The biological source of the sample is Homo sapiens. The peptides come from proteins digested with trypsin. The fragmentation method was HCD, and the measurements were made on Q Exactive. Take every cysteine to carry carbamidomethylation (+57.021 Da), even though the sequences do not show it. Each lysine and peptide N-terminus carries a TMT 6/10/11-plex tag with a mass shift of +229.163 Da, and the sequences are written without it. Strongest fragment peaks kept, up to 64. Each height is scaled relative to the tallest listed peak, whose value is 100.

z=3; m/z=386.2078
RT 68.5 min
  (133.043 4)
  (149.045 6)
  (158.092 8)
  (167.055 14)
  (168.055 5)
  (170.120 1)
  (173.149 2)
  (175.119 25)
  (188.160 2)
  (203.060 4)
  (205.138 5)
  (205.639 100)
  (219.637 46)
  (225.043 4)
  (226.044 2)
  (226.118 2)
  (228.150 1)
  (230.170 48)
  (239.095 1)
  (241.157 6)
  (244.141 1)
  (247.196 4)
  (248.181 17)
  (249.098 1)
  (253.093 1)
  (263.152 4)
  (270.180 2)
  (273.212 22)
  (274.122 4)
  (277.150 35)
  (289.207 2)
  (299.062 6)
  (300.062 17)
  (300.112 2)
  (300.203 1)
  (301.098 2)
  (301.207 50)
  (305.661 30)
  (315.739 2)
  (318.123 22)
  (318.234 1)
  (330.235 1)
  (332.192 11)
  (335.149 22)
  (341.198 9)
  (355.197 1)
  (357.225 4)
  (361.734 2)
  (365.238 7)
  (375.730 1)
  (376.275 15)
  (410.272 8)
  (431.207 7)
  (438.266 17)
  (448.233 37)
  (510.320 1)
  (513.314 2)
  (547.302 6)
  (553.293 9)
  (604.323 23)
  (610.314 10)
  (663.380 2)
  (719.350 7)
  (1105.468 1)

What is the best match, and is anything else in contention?
- AHDGVLCR, probability 99%

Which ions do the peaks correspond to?
133.043 is imm(C(cam)), 158.092 is y1-NH3, 175.119 is y1, 219.637 is b2++, 230.170 is tag ion, 253.093 is internal HD, 270.180 is internal GVL, 273.212 is a1, 274.122 is internal LC, 277.150 is b3++, 301.207 is b1, 305.661 is b4++, 318.123 is y2-NH3, 335.149 is y2, 355.197 is b5++, 410.272 is a2, 431.207 is y3-NH3, 438.266 is b2, 448.233 is y3, 547.302 is y4, 553.293 is b3, 604.323 is y5, 610.314 is b4, 719.350 is y6

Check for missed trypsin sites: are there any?
No.

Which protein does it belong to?
Notchless protein homolog 1 (NLE1, Q9NVX2), residues 274 to 281.

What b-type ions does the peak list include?
b1, b2, b3, b4 and b5.

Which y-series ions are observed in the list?
y1, y2, y3, y4, y5 and y6.